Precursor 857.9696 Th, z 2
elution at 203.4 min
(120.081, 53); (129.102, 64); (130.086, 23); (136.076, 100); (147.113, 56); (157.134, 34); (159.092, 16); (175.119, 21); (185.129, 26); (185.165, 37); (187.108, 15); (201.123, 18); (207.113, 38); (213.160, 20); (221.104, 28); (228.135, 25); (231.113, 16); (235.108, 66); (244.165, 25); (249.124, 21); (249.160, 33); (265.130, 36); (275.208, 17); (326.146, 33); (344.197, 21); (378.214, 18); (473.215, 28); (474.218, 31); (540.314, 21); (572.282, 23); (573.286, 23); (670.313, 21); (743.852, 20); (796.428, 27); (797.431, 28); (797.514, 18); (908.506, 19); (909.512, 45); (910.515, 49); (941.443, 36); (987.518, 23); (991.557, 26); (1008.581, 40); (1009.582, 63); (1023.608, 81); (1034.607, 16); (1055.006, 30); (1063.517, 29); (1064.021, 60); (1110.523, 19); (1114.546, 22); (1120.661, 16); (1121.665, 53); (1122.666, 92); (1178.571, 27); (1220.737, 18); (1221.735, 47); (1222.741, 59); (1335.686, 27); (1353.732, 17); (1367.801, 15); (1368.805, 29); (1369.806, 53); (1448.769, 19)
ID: FTISDQPQ(deam)PIDVLLK
Probability: 80%
Precursor neutral mass: 1713.925 Da
Fragment assignments: 1023.608 [y9] | 129.102 [y1-H2O] | 147.113 [y1] | 120.081 [immonium F] | 130.086 [y1-NH3] | 344.197 [b3-H2O] | 249.124 [b2] | 797.514 [y7] | 1353.732 [y12] | 231.113 [b2-H2O]

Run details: Source organism: Drosophila melanogaster. The sample: strain: S2R+; material: cells; genotype: control knockdown (lacZ dsRNA). The proteins underwent trypsin digestion. The fragmentation method was HCD, and the measurements were made on Q Exactive Plus.